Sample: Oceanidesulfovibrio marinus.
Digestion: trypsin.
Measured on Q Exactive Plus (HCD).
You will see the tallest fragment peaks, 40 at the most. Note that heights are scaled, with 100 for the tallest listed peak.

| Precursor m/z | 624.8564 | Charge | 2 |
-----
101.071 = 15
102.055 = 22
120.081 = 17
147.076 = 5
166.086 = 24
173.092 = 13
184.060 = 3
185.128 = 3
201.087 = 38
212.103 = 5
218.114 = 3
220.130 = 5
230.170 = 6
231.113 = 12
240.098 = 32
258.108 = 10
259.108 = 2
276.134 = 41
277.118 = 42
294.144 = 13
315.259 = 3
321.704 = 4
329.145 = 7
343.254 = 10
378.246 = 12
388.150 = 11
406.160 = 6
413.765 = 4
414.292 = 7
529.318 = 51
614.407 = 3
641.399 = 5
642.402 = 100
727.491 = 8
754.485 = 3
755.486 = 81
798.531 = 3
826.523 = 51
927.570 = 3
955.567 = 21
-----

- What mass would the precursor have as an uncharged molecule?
  Subtract 1.00728 from the m/z and multiply the result by 2: 1247.698 Da.

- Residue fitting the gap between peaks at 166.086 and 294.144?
  The gap is 128.058, which matches glutamine (Q), residue mass 128.059.

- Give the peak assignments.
  101.07	imm. Q
102.06	imm. E
120.08	imm. F
166.09	y1
173.09	internal-AE-CO
185.13	internal-LA
201.09	internal-AE
230.17	whole tag
240.10	internal-EQ-H2O
258.11	internal-EQ
276.13	y2-H2O
277.12	y2-NH3
294.14	y2
315.26	a1
329.15	internal-AEQ
343.25	b1
406.16	y3-NH3
414.29	b2
529.32	b3
614.41	a4
642.40	b4
727.49	a5
755.49	b5
798.53	a6
826.52	b6
927.57	a7
955.57	b7

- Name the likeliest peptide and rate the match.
  (tmt)-LADLLAEQF
How sure: 99%

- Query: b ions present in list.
  b1, b2, b3, b4, b5, b6 and b7.

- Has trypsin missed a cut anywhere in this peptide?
  The peptide contains none.